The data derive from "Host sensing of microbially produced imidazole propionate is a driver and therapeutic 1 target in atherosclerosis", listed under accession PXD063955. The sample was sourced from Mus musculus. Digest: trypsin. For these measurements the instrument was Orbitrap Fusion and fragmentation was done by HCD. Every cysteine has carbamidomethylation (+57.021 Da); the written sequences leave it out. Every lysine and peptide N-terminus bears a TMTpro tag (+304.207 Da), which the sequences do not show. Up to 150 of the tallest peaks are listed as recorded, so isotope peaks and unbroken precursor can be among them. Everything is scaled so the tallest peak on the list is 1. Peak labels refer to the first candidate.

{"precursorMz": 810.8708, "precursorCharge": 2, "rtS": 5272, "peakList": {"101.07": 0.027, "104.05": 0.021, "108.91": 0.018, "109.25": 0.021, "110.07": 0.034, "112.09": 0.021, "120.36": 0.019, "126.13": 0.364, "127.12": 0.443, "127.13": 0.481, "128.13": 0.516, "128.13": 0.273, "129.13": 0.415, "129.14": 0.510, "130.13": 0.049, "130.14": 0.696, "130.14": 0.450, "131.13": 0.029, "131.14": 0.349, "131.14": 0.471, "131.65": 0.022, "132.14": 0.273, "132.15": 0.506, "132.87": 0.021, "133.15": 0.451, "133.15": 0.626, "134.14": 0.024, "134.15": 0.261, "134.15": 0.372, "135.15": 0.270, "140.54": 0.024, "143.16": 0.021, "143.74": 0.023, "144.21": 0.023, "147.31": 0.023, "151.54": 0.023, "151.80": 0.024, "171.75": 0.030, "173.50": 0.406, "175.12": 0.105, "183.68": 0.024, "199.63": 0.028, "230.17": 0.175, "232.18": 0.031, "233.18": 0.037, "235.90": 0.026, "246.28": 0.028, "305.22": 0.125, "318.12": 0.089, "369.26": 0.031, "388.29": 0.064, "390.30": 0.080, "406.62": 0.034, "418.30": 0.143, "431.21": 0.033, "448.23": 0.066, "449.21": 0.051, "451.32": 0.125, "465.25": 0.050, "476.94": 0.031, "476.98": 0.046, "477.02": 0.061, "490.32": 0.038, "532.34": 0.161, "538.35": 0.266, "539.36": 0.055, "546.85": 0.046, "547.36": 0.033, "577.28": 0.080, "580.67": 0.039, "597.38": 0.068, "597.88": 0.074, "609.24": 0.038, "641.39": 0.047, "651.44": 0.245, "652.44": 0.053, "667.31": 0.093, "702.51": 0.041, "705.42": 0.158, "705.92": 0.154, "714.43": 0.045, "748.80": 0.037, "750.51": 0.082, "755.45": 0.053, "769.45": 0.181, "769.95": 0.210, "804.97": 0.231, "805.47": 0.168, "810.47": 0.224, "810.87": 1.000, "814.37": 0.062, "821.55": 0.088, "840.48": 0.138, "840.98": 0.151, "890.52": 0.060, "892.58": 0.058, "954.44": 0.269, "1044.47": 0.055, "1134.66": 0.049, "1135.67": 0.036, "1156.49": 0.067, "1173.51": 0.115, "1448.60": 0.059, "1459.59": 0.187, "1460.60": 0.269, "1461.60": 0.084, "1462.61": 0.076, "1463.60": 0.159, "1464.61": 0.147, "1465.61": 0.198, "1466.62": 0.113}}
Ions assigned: 112.09 (imm. R-NH3), 126.13 (tag reporter), 127.12 (tag reporter), 127.13 (tag reporter), 128.13 (tag reporter), 128.13 (tag reporter), 129.13 (tag reporter), 129.14 (tag reporter), 130.13 (tag reporter), 130.14 (tag reporter), 130.14 (tag reporter), 131.13 (tag reporter), 131.14 (tag reporter), 131.14 (tag reporter), 132.14 (tag reporter), 132.15 (tag reporter), 133.15 (tag reporter), 133.15 (tag reporter), 134.14 (tag reporter), 134.15 (tag reporter), 134.15 (tag reporter), 135.15 (tag reporter), 175.12 (y1), 305.22 (tag ion), 318.12 (y2-NH3), 431.21 (y3-NH3), 448.23 (y3), 465.25 (b1), 577.28 (y4), 667.31 (b3), 810.87 (precursor++), 814.37 (b4), 954.44 (y7), 1044.47 (b6), 1156.49 (y9), 1173.51 (b7)
What it could be: {"CSDFTEEICR": "99%"}
Mods: only the fixed ones
Calculated mass: 1619.7244 Da
Mass error: +1.6 ppm
Share of listed intensity explained: 61%
Cleavages seen: 6 of 9
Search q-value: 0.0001
From protein: Isocitrate dehydrogenase [NAD] subunit alpha, mitochondrial (Idh3a, Q9D6R2)
Position in protein: 351-360
Species: Mus musculus
Observed mass: 1619.727 Da
Residues whose order the peaks leave open: S2-D3, T5-E6, I8-C9
Another precursor seems to contribute: KQGGITSEQAAVISK (3+, m/z 810.49): 451.32 (y1), 538.35 (y2), 651.44 (y3), 750.51 (y4), 821.55 (y5), 892.58 (y6)